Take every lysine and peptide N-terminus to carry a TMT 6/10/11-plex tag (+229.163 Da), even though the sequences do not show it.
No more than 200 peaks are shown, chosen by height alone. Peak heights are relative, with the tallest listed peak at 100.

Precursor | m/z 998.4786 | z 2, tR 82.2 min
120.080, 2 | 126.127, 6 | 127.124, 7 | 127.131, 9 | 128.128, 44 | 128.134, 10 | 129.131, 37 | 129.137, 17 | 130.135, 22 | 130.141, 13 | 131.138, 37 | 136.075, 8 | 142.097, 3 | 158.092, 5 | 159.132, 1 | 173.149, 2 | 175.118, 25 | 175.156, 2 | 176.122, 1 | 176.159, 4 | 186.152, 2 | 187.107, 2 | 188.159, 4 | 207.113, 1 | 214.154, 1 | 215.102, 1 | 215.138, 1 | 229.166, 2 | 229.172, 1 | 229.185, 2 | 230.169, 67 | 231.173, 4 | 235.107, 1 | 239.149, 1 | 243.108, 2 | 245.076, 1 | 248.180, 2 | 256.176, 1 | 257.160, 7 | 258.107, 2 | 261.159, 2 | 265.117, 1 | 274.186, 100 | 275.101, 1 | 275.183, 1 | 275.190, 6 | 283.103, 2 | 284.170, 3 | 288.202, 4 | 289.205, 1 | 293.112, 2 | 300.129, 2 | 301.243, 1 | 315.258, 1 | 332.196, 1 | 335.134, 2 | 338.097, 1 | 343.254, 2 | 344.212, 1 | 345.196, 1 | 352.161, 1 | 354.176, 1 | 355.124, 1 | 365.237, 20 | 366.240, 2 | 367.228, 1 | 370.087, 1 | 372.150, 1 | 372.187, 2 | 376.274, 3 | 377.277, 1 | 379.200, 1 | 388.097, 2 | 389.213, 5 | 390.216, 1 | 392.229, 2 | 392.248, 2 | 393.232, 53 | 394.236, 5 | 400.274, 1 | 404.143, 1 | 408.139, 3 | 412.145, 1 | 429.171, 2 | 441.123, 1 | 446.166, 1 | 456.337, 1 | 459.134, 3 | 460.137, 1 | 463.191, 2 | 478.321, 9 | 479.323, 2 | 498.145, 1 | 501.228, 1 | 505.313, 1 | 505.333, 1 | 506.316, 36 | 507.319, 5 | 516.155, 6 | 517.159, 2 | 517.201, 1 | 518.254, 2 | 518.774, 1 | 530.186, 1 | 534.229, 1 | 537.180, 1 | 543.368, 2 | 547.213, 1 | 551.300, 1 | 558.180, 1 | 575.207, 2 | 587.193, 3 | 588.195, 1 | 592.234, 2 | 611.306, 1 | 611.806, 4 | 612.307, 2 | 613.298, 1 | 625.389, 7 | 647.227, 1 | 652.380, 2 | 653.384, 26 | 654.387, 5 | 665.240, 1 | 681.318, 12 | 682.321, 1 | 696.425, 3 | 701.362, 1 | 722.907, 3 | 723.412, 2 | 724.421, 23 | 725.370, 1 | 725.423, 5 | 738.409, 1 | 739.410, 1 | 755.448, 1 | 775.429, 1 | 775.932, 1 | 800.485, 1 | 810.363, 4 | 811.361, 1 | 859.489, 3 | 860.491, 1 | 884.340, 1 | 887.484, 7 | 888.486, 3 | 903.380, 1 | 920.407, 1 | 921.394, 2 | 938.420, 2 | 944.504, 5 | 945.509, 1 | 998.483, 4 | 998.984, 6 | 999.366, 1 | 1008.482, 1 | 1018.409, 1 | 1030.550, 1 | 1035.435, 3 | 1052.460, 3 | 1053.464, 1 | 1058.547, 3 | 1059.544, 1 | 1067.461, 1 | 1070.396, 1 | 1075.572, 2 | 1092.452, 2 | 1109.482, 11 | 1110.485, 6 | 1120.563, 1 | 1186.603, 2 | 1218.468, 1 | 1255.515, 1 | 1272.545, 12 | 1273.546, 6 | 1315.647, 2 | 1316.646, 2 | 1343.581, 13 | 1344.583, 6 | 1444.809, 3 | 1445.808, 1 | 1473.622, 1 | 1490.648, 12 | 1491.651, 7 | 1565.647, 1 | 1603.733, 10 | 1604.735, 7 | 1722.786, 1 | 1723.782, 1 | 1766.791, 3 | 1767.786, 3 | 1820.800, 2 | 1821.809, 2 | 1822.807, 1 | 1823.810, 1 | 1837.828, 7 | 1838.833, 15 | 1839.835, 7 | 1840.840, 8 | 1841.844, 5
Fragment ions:
* 175.118 = y1 +R
* 274.186 = y2 +V
* 389.213 = y3 +D
* 518.254 = y4 +E
* 681.318 = y5 +Y
* 810.363 = y6 +E
* 938.420 = y7 +Q
* 1052.460 = y8 +N
* 1109.482 = y9 +G
* 1272.545 = y10 +Y
* 1343.581 = y11 +A
* 1490.648 = y12 +F
* 1603.733 = y13 +L
* 393.232 = b1 +Y
* 506.316 = b2 +L
* 653.384 = b3 +F
* 724.421 = b4 +A
* 887.484 = b5 +Y
* 944.504 = b6 +G
* 1058.547 = b7 +N
* 1186.603 = b8 +Q
* 1315.647 = b9 +E
* 1722.786 = b12 +YED
* 158.092 = y1-NH3
* 256.176 = y2-H2O
* 257.160 = y2-NH3
* 372.187 = y3-NH3
* 501.228 = y4-NH3
* 920.407 = y7-H2O
* 921.394 = y7-NH3
* 1035.435 = y8-NH3
* 1092.452 = y9-NH3
* 1255.515 = y10-NH3
* 1473.622 = y12-NH3
* 365.237 = a1
* 478.321 = a2
* 625.389 = a3
* 696.425 = a4
* 859.489 = a5
* 1030.550 = a7
* 998.483 = parent 2+
* 187.107 = internal DV-CO
* 207.113 = internal AY-CO
* 215.102 = internal DV
* 235.107 = internal AY
* 243.108 = internal NQ
* 245.076 = internal ED
* 258.107 = internal QE
* 261.159 = internal LF
* 265.117 = internal EY-CO
* 275.101 = internal EY-H2O
* 293.112 = internal EY
* 300.129 = internal GNQ
* 332.196 = internal LFA
* 335.134 = internal YGN
* 372.150 = internal NQE
* 408.139 = internal YED
* 429.171 = internal GNQE
* 463.191 = internal YGNQ
* 537.180 = internal EYED
* 120.080 = imm F
* 136.075 = imm Y
* 230.169 = cleaved tag
* 126.127 = tag reporter
* 127.124 = tag reporter
* 127.131 = tag reporter
* 128.128 = tag reporter
* 128.134 = tag reporter
* 129.131 = tag reporter
* 129.137 = tag reporter
* 130.135 = tag reporter
* 130.141 = tag reporter
* 131.138 = tag reporter
* 176.122 = y1 isotope
* 231.173 = cleaved tag isotope
* 275.190 = y2 isotope
* 366.240 = a1 isotope
* 390.216 = y3 isotope
* 394.236 = b1 isotope
* 479.323 = a2 isotope
* 507.319 = b2 isotope
* 654.387 = b3 isotope
* 682.321 = y5 isotope
* 725.423 = b4 isotope
* 811.361 = y6 isotope
* 860.491 = a5 isotope
* 888.486 = b5 isotope
* 945.509 = b6 isotope
* 998.984 = parent 2+ isotope
* 1053.464 = y8 isotope
* 1059.544 = b7 isotope
* 1110.485 = y9 isotope
* 1273.546 = y10 isotope
* 1316.646 = b9 isotope
* 1344.583 = y11 isotope
* 1491.651 = y12 isotope
* 1604.735 = y13 isotope
* 1723.782 = b12 isotope
Sequence: YLFAYGNQEYEDVR
Probability correct: 90%
Next best: none close
PTMs: only the fixed ones | Formula: C89[13C]4H131N20[15N]O28 | Theoretical neutral mass: 1994.9577 Da | Backbone bonds with an ion: 13 of 13 | From protein: Glutathione S-transferase S1 (GstS1, P41043) | Residues: 66-79 | Species: Drosophila melanogaster | Stretches of unproven order: none

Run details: Sample from Drosophila melanogaster. Sample conditions: run type: fraction series; strain: w1118; material: thorax (skeletal muscle), male; mixed conditions: age 1 week and 8 weeks; fraction: 5. Enzymatic digestion was performed using trypsin. The peptide ions were fragmented by HCD; the mass spectrometer was Orbitrap Fusion.